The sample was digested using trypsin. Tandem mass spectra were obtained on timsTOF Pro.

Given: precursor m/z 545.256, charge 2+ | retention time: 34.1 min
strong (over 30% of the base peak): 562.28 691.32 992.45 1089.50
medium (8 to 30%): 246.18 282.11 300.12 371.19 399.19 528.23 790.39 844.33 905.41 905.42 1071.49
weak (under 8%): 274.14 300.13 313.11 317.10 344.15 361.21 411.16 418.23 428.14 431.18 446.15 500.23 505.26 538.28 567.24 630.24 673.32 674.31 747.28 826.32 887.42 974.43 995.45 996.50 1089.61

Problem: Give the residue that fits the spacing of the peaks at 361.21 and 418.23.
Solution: A difference of 57.02 is observed; it matches glycine (G), residue mass 57.02.

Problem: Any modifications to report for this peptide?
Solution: No reportable modification.

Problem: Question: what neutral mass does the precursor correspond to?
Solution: From (m/z − 1.00728) × 2 we get 1088.497 Da.

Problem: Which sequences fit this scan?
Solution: PSDVEGSGDVK (0.99)

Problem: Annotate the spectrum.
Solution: y2 (246.18) | b3-H2O (282.11) | b3 (300.12) | internal DVE (344.15) | y3 (361.21) | a4 (371.19) | b4 (399.19) | y4 (418.23) | a5 (500.23) | y5 (505.26) | b5 (528.23) | y6 (562.28) | b6-H2O (567.24) | y7-H2O (673.32) | y7 (691.32) | y8 (790.39) | b9-H2O (826.32) | b9 (844.33) | y9-H2O (887.42) | y9 (905.42) | y10-H2O (974.43) | y10 (992.45) | precursor (1089.50)

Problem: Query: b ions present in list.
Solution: b3, b4, b5 and b9.

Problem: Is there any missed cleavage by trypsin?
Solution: The peptide contains none.

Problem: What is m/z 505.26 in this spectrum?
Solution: The m/z 505.26 peak is y5, meaning the last 5 residues (SGDVK), charge 1+.

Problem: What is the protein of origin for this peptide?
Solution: 2-oxoglutarate dehydrogenase E1 component (sucA, A0A0H3C4B5), residues 322 to 332.